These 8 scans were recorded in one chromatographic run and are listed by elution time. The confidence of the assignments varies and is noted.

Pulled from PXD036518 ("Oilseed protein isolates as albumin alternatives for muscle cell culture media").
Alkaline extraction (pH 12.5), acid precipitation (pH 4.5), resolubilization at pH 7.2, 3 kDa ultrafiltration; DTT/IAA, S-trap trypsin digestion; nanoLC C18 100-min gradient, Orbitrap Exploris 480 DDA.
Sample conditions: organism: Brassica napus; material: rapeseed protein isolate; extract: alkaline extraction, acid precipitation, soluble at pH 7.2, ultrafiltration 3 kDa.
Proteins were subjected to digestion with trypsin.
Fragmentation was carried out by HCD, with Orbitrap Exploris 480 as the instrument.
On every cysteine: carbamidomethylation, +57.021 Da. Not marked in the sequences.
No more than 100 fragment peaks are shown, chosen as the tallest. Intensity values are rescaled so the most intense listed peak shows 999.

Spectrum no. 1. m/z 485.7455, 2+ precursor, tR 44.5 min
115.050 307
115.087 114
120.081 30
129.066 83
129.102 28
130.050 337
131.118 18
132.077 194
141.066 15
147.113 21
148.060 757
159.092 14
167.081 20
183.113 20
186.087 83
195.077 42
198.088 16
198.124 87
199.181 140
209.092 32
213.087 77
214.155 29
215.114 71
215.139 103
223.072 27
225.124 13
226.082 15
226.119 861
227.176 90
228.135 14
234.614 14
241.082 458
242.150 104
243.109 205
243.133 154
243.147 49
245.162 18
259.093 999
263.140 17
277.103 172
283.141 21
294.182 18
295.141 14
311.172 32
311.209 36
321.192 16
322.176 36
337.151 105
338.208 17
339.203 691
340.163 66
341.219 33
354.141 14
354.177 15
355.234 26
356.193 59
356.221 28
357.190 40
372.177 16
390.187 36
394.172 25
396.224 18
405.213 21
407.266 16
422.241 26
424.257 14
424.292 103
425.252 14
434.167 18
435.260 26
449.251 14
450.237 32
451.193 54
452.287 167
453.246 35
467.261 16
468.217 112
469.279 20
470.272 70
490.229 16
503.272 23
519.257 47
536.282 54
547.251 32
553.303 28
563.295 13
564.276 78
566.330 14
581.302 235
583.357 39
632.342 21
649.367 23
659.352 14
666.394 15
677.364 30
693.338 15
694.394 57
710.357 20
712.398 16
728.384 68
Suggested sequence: GGQPQLIEE [almost certain, 99%]
Measured neutral mass: 969.476 Da
Marked peaks: y2-H2O at 259.093, int(QP) at 226.119, y1 at 148.060, int(PQL) at 339.203, y1-H2O at 130.050, b2 at 115.050, b6 at 581.302, b3 at 243.109, y2 at 277.103, int(PQLI) at 452.287, int(IE) at 243.133, int(LI-CO) at 199.181, b5 at 468.217, int(QL) at 242.150, int(IE-CO) at 215.139, int(LI) at 227.176, int(QP-CO) at 198.124, int(GQ) at 186.087, b6-NH3 at 564.276, a3 at 215.114, y6 at 728.384, b4 at 340.163, b7 at 694.394, b5-NH3 at 451.193, y3 at 390.187, b7-NH3 at 677.364, int(QL-CO) at 214.155, int(LIE) at 356.221, int(QLI) at 355.234, y4 at 503.272, int(GQP) at 283.141, int(LIE-H2O) at 338.208, y3-H2O at 372.177, int(QPQL) at 467.261, a7 at 666.394, b3-NH3 at 226.082, int(QPQ) at 354.177, b6-H2O at 563.295, int(IE-H2O) at 225.124

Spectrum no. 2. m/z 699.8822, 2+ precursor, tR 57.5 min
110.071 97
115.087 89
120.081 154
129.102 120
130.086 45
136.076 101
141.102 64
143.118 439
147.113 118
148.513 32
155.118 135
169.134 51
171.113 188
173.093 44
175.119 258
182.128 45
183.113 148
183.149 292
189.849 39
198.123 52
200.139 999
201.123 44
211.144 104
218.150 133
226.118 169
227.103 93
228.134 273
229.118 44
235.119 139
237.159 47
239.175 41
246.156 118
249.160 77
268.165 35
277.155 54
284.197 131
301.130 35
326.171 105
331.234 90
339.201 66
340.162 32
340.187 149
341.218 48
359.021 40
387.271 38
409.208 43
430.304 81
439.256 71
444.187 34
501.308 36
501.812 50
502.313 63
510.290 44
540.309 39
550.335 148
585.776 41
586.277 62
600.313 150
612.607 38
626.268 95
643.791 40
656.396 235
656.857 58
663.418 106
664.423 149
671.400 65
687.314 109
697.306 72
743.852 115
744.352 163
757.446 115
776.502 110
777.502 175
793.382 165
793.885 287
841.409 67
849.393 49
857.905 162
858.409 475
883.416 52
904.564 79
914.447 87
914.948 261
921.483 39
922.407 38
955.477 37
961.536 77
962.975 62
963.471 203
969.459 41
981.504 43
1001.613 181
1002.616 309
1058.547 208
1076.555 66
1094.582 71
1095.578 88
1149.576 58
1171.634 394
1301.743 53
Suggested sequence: NILN(-nh3)GFTPEVLAK [highly likely, 90%]
Measured neutral mass: 1397.750 Da
Marked peaks: a2 at 200.139, y11 at 1171.634, b2 at 228.134, y6 at 656.396, y10 at 1058.547, imm(F) at 120.081, y2 at 218.150, int(VLA) at 284.197, y1-H2O at 129.102, y1 at 147.113, y7 at 757.446, int(PEV) at 326.171, y3 at 331.234, y4 at 430.304, y9 at 961.536, int(PEVL) at 439.256, b3 at 341.218, y1-NH3 at 130.086, y2-NH3 at 201.123, int(PEVLA) at 510.290, b9 at 969.459

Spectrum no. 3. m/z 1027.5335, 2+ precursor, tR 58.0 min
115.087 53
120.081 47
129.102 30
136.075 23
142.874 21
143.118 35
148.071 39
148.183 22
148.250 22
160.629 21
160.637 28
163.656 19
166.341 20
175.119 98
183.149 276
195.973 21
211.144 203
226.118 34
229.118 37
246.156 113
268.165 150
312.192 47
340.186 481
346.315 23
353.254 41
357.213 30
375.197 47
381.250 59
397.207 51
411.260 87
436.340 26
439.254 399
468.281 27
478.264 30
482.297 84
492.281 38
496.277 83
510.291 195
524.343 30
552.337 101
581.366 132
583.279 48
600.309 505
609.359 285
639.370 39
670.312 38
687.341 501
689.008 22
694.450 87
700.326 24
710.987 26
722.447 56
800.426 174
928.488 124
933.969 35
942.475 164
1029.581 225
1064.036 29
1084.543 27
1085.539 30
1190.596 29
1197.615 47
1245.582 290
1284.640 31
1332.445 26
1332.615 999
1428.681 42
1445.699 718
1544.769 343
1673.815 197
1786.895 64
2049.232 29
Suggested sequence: GLPLEVISN(-nh3)GYQISPQEAR [more likely than not, 70%]; or something else [less likely, 30%]
Measured neutral mass: 2053.052 Da
Marked peaks: y12 at 1332.615, y13 at 1445.699, y5 at 600.309, y6 at 687.341, int(PLE) at 340.186, int(PLEV) at 439.254, y14 at 1544.769, y11 at 1245.582, b6 at 609.359, int(LP-CO) at 183.149, int(LP) at 211.144, y15 at 1673.815, b5 at 510.291, y7 at 800.426, y17 2+ at 942.475, b3 at 268.165, a6 at 581.366, y8 at 928.488, y2 at 246.156, int(PLEVI) at 552.337, y1 at 175.119, a7 at 694.450, a5 at 482.297, y16 at 1786.895, b4 at 381.250, b7 at 722.447, int(VISN(-nh3)) at 397.207, y5-NH3 at 583.279, y3 at 375.197, y13-NH3 at 1428.681, a4 at 353.254, int(PLEVIS) at 639.370, y6-NH3 at 670.312, b5-H2O at 492.281, int(EV) at 229.118, a2 at 143.118, y17-NH3 2+ at 933.969, int(PQ) at 226.118, imm(Y) at 136.075

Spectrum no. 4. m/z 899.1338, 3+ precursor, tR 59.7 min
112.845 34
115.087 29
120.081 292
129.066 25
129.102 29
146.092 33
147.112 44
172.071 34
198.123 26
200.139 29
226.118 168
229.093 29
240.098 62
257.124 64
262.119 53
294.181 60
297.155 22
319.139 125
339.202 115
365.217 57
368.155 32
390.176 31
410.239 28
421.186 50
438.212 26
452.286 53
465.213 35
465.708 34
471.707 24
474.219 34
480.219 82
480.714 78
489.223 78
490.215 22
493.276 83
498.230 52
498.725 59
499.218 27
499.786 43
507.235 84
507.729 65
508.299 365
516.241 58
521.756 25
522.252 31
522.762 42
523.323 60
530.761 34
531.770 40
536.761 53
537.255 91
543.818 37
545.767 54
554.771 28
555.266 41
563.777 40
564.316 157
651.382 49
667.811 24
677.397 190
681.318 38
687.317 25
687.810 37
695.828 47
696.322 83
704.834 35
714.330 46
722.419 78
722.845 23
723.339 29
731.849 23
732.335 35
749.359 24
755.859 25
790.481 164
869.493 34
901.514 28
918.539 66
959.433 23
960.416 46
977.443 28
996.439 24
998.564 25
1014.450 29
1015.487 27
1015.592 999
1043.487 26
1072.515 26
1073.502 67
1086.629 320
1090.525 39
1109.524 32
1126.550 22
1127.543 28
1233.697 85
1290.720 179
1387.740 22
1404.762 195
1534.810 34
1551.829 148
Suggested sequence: QQQK(hex)QNNIFNGFAPQILAQAFK [highly likely, 90%]
Measured neutral mass: 2694.380 Da
Marked peaks: y9 at 1015.592, y9 2+ at 508.299, y10 at 1086.629, imm(F) at 120.081, y13 at 1404.762, y6 at 677.397, y12 at 1290.720, int(PQ) at 226.118, y7 at 790.481, y5 at 564.316, y14 at 1551.829, int(FNG) at 319.139, y6 2+ at 339.202, y11 at 1233.697, b7-H2O 2+ at 507.235, y4 at 493.276, y8 at 918.539, b7-NH3 2+ at 507.729, b2 at 257.124, b2-NH3 at 240.098, int(PQILA) at 523.323, y2 at 294.181, b7 2+ at 516.241, y3 at 365.217, int(FN) at 262.119, int(PQIL) at 452.286, int(PQILAQ) at 651.382, y1 at 147.112, y9-NH3 2+ at 499.786, b8-H2O 2+ at 563.777, y10 2+ at 543.818, int(NG) at 172.071, y14-NH3 at 1534.810, b3-NH3 at 368.155, int(NGFA) at 390.176, y1-H2O at 129.102, b11-NH3 2+ at 723.339, int(NN) at 229.093, b7-NH3 at 1014.450, int(APQI) at 410.239, y8-NH3 at 901.514, int(PQ-CO) at 198.123, y9-NH3 at 998.564, b11-H2O 2+ at 722.845, b11 2+ at 731.849, int(APQ) at 297.155, b8-H2O at 1126.550, y13-NH3 at 1387.740

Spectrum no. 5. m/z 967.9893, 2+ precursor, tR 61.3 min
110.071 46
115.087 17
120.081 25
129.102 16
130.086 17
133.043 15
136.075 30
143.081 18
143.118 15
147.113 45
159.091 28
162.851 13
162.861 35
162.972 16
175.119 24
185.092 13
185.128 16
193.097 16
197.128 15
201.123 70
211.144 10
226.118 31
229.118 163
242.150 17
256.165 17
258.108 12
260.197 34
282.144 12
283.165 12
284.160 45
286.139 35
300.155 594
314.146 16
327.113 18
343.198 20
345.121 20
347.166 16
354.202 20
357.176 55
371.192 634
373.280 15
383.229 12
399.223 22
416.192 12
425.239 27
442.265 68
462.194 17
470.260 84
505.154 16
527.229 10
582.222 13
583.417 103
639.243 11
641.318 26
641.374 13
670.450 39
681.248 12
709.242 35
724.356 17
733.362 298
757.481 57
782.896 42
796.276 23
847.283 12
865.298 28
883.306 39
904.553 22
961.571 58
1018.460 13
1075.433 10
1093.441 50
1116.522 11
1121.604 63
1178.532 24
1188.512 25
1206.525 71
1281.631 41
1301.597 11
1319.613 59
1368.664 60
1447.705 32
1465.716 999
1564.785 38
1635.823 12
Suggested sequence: DLAAVPSCCGFSSPLLIK [almost certain, 99%]
Measured neutral mass: 1933.964 Da
Marked peaks: y13 at 1465.716, b4 at 371.192, b3 at 300.155, y13 2+ at 733.362, b2 at 229.118, y5 at 583.417, b5 at 470.260, a2 at 201.123, a5 at 442.265, y10 at 1121.604, y12 at 1368.664, y9 at 961.571, y7 at 757.481, y1 at 147.113, int(VPS) at 284.160, y14 2+ at 782.896, y11 at 1281.631, y6 at 670.450, y14 at 1564.785, int(PSCCGF) at 709.242, y2 at 260.197, y13-H2O at 1447.705, y11 2+ at 641.318, imm(F) at 120.081, y8 at 904.553, a4 at 343.198, int(PSC) at 345.121, int(PSC-H2O) at 327.113, int(AA) at 143.081, int(AAV) at 242.150, y1-NH3 at 130.086, y13-H2O 2+ at 724.356, int(AA-CO) at 115.087, int(LAA) at 256.165, y1-H2O at 129.102, int(PSCC) at 505.154, int(LA) at 185.128, int(VP) at 197.128, y3 at 373.280, imm(C(cam)) at 133.043, int(PS) at 185.092, y15 at 1635.823, b3-H2O at 282.144, int(PL) at 211.144

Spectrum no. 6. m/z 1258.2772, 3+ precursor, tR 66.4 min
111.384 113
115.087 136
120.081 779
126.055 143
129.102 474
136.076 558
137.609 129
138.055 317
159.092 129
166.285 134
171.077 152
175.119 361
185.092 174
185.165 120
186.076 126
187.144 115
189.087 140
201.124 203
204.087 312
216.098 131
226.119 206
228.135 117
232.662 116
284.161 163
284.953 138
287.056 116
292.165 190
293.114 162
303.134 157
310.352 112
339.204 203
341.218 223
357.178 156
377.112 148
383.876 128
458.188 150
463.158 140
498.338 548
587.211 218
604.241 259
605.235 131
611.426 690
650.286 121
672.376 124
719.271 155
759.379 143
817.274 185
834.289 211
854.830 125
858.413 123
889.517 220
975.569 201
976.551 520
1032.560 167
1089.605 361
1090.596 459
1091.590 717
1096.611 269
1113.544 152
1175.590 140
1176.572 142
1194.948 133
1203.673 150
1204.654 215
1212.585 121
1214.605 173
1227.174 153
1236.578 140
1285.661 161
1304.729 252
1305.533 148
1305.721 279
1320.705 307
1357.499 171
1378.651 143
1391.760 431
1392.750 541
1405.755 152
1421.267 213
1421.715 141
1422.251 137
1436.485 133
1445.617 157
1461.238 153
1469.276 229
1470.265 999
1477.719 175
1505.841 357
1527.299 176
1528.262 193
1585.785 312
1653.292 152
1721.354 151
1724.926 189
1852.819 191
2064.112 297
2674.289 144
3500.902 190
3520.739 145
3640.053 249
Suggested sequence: CTDNLDDPSN(deam)ADVYKPQ(deam)LGYISTLNSYDLPILR [about even, 55%]; or CTDNLDDPSNADVYKPQLGYISTLN(deam)SYDLPILR with an M+1 precursor [less likely, 25%]; or CTDNLDDPSN(deam)ADVYKPQLGYISTLN(deam)SYDLPILR [less likely, 10%]
Measured neutral mass: 3771.810 Da
Marked peaks, taking the likeliest candidate: y26 2+ at 1470.265, y5 at 611.426, imm(Y) at 136.076, y4 at 498.338, y8 at 976.551, y9 at 1090.596, y12 at 1391.760, y1 at 175.119, y23 2+ at 1320.705, y18 at 2064.112, y11 isotope at 1305.721, y19 2+ at 1096.611, b5 at 604.241, y11 at 1304.729, y7 at 889.517, b5-NH3 at 587.211, b7 at 834.289, y15 at 1724.926, b7-NH3 at 817.274, y18 2+ at 1032.560, b6 at 719.271, y10 at 1203.673, int(DNLD) at 458.188, b3 at 377.112

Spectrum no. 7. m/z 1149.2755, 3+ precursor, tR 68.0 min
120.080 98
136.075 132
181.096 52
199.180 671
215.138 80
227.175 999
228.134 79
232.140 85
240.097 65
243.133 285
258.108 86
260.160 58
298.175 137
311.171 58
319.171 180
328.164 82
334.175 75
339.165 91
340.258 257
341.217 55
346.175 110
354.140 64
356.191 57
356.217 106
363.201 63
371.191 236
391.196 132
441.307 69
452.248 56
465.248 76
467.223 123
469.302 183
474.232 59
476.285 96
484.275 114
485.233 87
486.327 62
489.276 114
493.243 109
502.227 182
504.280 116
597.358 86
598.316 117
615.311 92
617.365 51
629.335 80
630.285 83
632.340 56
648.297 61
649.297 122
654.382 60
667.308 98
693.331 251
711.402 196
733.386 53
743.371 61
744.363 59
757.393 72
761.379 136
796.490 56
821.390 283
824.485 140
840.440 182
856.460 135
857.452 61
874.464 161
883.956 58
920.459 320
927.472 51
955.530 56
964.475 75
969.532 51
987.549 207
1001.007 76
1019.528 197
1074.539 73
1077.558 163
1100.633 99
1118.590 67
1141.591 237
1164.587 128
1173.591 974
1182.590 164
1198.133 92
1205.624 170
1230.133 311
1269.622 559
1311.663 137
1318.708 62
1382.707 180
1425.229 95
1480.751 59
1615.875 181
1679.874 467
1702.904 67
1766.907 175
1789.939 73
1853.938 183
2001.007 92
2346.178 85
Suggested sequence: no confident match
Measured neutral mass: 3444.805 Da

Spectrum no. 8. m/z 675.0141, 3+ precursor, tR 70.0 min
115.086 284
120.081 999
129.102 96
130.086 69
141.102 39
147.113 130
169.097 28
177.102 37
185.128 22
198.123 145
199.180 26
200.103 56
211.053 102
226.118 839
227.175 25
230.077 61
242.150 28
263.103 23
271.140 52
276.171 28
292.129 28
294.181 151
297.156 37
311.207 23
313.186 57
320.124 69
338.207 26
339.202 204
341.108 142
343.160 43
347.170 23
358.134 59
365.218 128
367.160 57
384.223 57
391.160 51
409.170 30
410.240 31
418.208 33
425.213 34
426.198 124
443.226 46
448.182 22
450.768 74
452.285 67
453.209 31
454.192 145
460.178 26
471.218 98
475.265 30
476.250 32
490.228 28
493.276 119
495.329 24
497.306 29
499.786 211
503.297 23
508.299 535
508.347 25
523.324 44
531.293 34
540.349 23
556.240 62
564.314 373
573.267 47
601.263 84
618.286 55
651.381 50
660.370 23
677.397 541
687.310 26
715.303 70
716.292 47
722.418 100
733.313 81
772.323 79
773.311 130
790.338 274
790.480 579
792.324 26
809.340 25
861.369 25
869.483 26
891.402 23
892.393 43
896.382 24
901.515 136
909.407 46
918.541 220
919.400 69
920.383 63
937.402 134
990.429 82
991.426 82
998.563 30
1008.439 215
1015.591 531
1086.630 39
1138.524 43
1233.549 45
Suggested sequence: QN(deam)NIFN(deam)GFAPQILAQAFK [about even, 60%]; or QNN(deam)IFN(deam)GFAPQILAQAFK [about even, 40%]
Too few site-determining ions to place the modification firmly.
Measured neutral mass: 2022.020 Da
Marked peaks, taking the likeliest candidate: imm(F) at 120.081, int(PQ) at 226.118, y7 at 790.480, y6 at 677.397, y9 2+ at 508.299, y9 at 1015.591, y5 at 564.314, b7 at 790.338, y8 at 918.541, b9 at 1008.439, y9-NH3 2+ at 499.786, y6 2+ at 339.202, y2 at 294.181, int(PQ-CO) at 198.123, b4-NH3 at 454.192, b3-NH3 at 341.108, y8-NH3 at 901.515, b8 at 937.402, y1 at 147.113, b7-NH3 at 773.311, y3 at 365.218, y4 at 493.276, b4 at 471.218, y1-H2O at 129.102, b5-NH3 at 601.263, b9-H2O isotope at 991.426, b9-H2O at 990.429, b6 at 733.313, b7-H2O at 772.323, b6-H2O at 715.303, b8-H2O at 919.400, y1-NH3 at 130.086, int(FN(deam)G) at 320.124, int(PQIL) at 452.285, b8-NH3 at 920.383, int(N(deam)N) at 230.077, b3 at 358.134, int(LAQ) at 313.186, int(LAQA) at 384.223, int(AQ) at 200.103, b5 at 618.286, int(AQA) at 271.140, int(N(deam)GFA) at 391.160, int(PQILAQ) at 651.381, b6-NH3 at 716.292, a8 at 909.407, a4 at 443.226, b11 at 1233.549, int(PQILA) at 523.324, int(N(deam)NI) at 343.160, int(AP-CO) at 141.102, y10 at 1086.630, int(APQ) at 297.156, int(AQAF) at 418.208, y4-NH3 at 476.250, b4-H2O at 453.209, int(APQI) at 410.240, y4-H2O at 475.265, y9-NH3 at 998.563, int(AP) at 169.097, int(N(deam)NIF) at 490.228, y2-H2O at 276.171, int(QI) at 242.150, int(IL-CO) at 199.180, int(IL) at 227.175, int(QAF) at 347.170, y6-NH3 at 660.370, int(FN(deam)) at 263.103, int(LA) at 185.128